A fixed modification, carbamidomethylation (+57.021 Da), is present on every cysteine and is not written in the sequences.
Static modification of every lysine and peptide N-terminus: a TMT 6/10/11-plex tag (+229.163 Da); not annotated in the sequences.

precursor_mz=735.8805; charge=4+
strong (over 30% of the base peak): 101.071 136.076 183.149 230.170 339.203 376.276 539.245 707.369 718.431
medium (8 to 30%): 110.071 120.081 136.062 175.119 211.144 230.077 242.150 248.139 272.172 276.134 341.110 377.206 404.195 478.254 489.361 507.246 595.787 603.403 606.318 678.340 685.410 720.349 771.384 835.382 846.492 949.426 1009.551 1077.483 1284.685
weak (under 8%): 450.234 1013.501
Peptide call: M(ox)TQNDNQLQPIQFQYQDNIK
Estimated confidence: almost certain
Modifications: oxidation on M1
Elemental formula: C122[13C]8H204N32[15N]2O41S
Error: +2.6 ppm
Matched intensity: 73%
From protein: Kinesin family member 4A (Kif4a, E9PSJ3)
Location: 544-563
Organism: Rattus norvegicus
Stretches of unproven order: L8-Q12, F13-Q14
Annotation:
  101.071 imm. Q
  120.081 imm. F
  136.076 imm. Y
  183.149 internal PI-CO
  211.144 internal PI
  230.077 internal ND
  230.170 whole tag
  242.150 internal QL
  248.139 internal QF-CO
  276.134 internal QF
  339.203 internal LQP
  376.276 y1
  377.206 b1
  404.195 internal QFQ
  478.254 b2
  489.361 y2
  603.403 y3
  606.318 b3
  718.431 y4
  720.349 b4
  771.384 b5-CH4SO
  835.382 b5
  846.492 y5
  949.426 b6
  1009.551 y6
  1077.483 b7
  1284.685 y8

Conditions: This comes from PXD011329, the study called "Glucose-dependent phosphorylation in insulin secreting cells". Biological source: Rattus norvegicus. Recorded for this sample: strain: INS-1E; material: cell lysate; medium: Krebs-Ringer bicarbonate HEPES buffer; extract: TiO2 phosphopeptide-enriched; multiplexed conditions: high glucose 16.7 mM and low glucose 2.5 mM at 5, 30 and 60 min. The peptides result from digestion with trypsin. MS/MS acquired on LTQ Orbitrap Elite.